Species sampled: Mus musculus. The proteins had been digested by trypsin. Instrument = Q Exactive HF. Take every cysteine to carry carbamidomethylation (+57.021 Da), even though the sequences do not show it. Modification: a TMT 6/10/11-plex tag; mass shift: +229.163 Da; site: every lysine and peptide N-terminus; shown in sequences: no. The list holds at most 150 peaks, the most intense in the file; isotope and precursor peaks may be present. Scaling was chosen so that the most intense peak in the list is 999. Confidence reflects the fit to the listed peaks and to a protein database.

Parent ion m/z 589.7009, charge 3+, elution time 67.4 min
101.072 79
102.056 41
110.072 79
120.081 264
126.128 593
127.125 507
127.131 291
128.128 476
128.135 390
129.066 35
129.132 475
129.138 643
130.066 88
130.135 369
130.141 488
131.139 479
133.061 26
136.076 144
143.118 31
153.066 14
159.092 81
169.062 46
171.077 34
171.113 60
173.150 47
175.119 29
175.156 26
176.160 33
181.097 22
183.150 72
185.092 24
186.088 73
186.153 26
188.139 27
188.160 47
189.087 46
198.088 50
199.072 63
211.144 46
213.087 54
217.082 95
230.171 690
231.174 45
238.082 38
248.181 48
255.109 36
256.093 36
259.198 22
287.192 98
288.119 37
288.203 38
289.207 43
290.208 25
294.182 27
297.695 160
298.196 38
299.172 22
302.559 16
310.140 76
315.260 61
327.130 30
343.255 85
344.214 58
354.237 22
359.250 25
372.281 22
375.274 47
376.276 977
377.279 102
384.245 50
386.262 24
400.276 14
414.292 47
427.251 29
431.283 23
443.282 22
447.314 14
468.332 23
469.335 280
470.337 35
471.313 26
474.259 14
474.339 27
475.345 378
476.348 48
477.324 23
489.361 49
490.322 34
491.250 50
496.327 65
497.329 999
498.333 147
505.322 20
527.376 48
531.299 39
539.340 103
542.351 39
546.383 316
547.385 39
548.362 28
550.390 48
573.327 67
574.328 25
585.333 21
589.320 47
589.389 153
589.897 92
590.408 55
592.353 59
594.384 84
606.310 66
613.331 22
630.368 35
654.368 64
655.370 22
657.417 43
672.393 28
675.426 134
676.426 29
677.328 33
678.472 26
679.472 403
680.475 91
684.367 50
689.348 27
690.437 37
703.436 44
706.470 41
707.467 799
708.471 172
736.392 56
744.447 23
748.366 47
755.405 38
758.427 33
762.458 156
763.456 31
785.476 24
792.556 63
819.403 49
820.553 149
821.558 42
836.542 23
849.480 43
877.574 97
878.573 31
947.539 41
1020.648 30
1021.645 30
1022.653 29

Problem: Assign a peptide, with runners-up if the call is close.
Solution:
1. GPLPLLGQSEAVK (confidence 0.99)

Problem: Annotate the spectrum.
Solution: imm Q = 101.072, imm E = 102.056, reporter = 126.128, reporter = 127.125, reporter = 127.131, reporter = 128.128, reporter = 128.135, reporter = 129.132, reporter = 129.138, reporter = 130.135, reporter = 130.141, reporter = 131.139, internal LG-CO = 143.118, internal LG = 171.113, internal PL-CO = 183.150, internal GQ = 186.088, internal SE-CO = 189.087, internal SE-H2O = 199.072, internal PL = 211.144, internal SE = 217.082, cleaved tag = 230.171, cleaved tag 13C = 231.174, a1 = 259.198, b1 = 287.192, internal SEA = 288.119, internal LGQ = 299.172, y1-NH3 = 359.250, y1 = 376.276, y1 13C = 377.279, b2 = 384.245, a3 = 469.335, a3 13C = 470.337, y2 = 475.345, y2 13C = 476.348, b3 = 497.329, b3 13C = 498.333, y3 = 546.383, y3 13C = 547.385, b4 = 594.384, y4-H2O = 657.417, y4 = 675.426, y4 13C = 676.426, a5 = 679.472, a5 13C = 680.475, b5 = 707.467, b5 13C = 708.471, y5-H2O = 744.447, y5 = 762.458, y5 13C = 763.456, a6 = 792.556, b6 = 820.553, b6 13C = 821.558, b7 = 877.574, b7 13C = 878.573, y7 = 947.539

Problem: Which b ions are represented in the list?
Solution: b1, b2, b3, b4, b5, b6 and b7.